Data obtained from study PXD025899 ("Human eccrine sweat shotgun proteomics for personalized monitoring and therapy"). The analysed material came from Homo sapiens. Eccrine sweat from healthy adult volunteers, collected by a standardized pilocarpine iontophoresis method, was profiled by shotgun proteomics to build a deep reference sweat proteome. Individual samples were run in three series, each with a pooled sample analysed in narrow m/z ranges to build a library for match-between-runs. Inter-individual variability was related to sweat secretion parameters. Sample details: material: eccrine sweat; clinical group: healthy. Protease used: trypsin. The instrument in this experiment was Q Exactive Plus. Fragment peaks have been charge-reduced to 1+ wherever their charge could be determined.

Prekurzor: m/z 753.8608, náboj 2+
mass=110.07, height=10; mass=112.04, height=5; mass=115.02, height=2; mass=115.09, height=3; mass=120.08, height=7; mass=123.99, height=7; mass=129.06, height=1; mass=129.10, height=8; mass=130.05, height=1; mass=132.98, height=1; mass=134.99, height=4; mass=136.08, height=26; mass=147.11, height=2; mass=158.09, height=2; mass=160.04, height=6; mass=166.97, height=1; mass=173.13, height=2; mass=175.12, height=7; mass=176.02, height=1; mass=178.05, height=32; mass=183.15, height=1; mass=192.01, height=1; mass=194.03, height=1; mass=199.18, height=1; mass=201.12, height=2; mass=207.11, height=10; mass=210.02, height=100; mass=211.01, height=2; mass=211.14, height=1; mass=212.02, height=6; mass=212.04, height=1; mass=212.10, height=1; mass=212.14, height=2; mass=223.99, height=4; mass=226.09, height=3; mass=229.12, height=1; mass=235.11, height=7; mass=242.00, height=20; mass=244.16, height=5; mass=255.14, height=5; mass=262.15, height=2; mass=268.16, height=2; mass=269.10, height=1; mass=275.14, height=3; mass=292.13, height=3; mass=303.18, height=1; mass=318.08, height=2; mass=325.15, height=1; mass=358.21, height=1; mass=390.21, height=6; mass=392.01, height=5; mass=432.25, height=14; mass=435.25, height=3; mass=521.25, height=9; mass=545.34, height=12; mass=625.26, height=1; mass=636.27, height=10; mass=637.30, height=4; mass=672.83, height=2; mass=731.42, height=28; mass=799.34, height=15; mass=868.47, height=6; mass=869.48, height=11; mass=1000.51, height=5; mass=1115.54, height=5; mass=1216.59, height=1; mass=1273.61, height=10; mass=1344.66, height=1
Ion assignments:
imm. H	110.07
imm. Y	136.08
y1-NH3	158.09
y1	175.12
a2	207.11
b2	235.11
y2	262.15
b3	292.13
y3-NH3	358.21
y4	432.25
y5	545.34
y6	731.42
y7	868.47
Leading candidate: YAGTDMHWIGLSR
ID confidence: almost certain
Calculated monoisotopic mass: 1505.7085 Da | Mass error: -1.0 ppm | Explained intensity: 27% | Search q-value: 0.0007 | From protein: C-type lectin domain family 2 member A (CLEC2A, Q6UVW9) | Protein positions: 108-120 | Taxon: Homo sapiens | Observed mass: 1505.707 Da